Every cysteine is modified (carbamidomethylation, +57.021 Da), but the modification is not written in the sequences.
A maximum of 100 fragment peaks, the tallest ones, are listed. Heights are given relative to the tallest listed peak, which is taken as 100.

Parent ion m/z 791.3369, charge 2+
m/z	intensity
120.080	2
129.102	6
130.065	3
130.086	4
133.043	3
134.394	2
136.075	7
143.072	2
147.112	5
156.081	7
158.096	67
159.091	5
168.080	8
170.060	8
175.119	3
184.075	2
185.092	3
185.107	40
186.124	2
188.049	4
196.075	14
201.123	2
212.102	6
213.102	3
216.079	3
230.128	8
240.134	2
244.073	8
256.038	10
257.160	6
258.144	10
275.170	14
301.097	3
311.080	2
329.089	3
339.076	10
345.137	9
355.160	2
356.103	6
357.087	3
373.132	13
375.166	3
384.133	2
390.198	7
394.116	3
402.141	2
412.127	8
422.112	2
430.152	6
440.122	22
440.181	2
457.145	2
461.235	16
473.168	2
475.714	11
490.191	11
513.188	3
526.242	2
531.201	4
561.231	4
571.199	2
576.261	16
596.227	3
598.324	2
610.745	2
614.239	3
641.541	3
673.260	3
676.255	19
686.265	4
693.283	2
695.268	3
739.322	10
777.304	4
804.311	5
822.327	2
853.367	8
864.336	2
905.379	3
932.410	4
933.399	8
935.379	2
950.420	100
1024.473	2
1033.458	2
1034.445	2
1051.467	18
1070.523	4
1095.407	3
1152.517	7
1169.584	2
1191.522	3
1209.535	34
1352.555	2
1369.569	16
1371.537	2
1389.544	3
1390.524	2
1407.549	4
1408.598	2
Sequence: (+26)-WCGTTPNYDADQK 70%
Fragment assignments:
mz,ion
950.42,y8
185.11,a1
1209.54,y11
676.26,internal-PNYDAD
1051.47,y9
461.24,y4
576.26,y5
1369.57,y12
275.17,y2
373.13,b2
475.71,y8 2+
490.19,internal-PNYD
739.32,y6
258.14,y2-NH3
345.14,a2
933.40,y8-NH3
853.37,y7
1152.52,y10
136.08,immonium Y
390.20,y3
430.15,b3
257.16,y2-H2O
129.10,y1-H2O
212.10,internal-PN
147.11,y1
159.09,immonium W
932.41,y8-H2O
561.23,internal-PNYDA
531.20,b4
130.09,y1-NH3
213.10,b1
614.24,b5-H2O
513.19,b4-H2O
375.17,internal-PNY
1191.52,y11-H2O
133.04,immonium C(cam)
1034.45,y9-NH3
1033.46,y9-H2O
526.24,y9 2+

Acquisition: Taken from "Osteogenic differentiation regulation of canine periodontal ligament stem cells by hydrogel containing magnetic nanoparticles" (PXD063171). Material from Canis lupus lupus was analysed. Recorded for this sample: material: periodontal ligament stem cells. Protein cleavage by trypsin. The peptides were measured on Q Exactive.